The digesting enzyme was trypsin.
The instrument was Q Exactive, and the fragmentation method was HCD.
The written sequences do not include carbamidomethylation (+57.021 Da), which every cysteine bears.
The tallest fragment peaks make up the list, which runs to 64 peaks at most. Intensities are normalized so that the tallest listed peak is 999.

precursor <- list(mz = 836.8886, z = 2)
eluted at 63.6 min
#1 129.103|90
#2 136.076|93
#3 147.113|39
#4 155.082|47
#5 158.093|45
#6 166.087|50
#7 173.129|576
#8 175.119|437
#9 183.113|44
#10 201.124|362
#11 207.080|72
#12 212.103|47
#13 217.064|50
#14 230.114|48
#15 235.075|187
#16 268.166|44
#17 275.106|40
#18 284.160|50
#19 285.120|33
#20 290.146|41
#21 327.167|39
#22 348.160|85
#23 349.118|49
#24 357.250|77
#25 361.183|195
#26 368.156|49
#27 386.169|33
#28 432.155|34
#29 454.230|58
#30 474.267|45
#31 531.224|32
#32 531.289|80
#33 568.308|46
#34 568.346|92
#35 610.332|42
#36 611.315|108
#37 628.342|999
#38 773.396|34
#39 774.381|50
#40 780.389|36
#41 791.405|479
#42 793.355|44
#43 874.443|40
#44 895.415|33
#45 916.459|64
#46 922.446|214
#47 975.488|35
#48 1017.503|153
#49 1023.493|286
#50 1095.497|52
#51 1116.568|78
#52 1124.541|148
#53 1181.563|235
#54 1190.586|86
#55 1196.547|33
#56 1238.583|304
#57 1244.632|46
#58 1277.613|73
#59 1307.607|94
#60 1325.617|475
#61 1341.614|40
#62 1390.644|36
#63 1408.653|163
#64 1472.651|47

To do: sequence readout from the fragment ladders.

The precursor at m/z 836.8886 with charge 2+ has a neutral mass of 1671.763 Da.

y ions, from the C-terminus, starting at water plus a proton (19.018):
y1 175.119: +156.101 = R
y2 290.146: +115.027 = D
y3 361.183: +71.037 = A
y4 474.267: +113.084 = L/I
y5 531.289: +57.022 = G
y6 628.342: +97.053 = P
y7 791.405: +163.063 = Y
y8 922.446: +131.041 = M
y9 1023.493: +101.047 = T
y10 1124.541: +101.048 = T
y11 1181.563: +57.022 = G
y12 1238.583: +57.020 = G
y13 1325.617: +87.034 = S
y14 1472.651: +147.034 = M(+15.99)
Gap between the last y ion and the whole peptide (MH+): 200.12 = possibly L/I + S, or T + V (order not shown)

In the b series, reading runs from the N-terminus and begins at a proton (1.007):
b2 201.124: +200.117 = possibly L/I + S, or T + V (order not shown)
b3 348.160: +147.036 = M(+15.99)

These steps get as far as <200.117>M(ox)SGGTTMYPGLADR, leaving the gaps open. L is written for L/I.

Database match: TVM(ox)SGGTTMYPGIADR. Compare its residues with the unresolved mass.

TV accounts for the 200.117 gap (calc. 200.116).
Calculated mass 1671.760 Da; observed 1671.763 Da.

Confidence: 0.99
Ion assignments: 175.12 (y1), 290.15 (y2), 361.18 (y3), 474.27 (y4), 531.29 (y5), 628.34 (y6), 791.41 (y7), 922.45 (y8), 1023.49 (y9), 1124.54 (y10), 1181.56 (y11), 1238.58 (y12), 1325.62 (y13), 1472.65 (y14), 201.12 (b2), 348.16 (b3), 158.09 (y1-NH3), 610.33 (y6-H2O), 611.32 (y6-NH3), 773.40 (y7-H2O), 774.38 (y7-NH3), 1307.61 (y13-H2O), 1408.65 (y14-CH4SO), 183.11 (b2-H2O), 284.16 (b3-CH4SO), 531.22 (b6-H2O), 173.13 (a2), 155.08 (PG internal), 207.08 (M(ox)S-CO internal), 217.06 (M(ox)S-H2O internal), 235.08 (M(ox)S internal), 268.17 (PGI internal), 349.12 (M(ox)SGG internal), 454.23 (PGIAD internal), 136.08 (Imm-Y)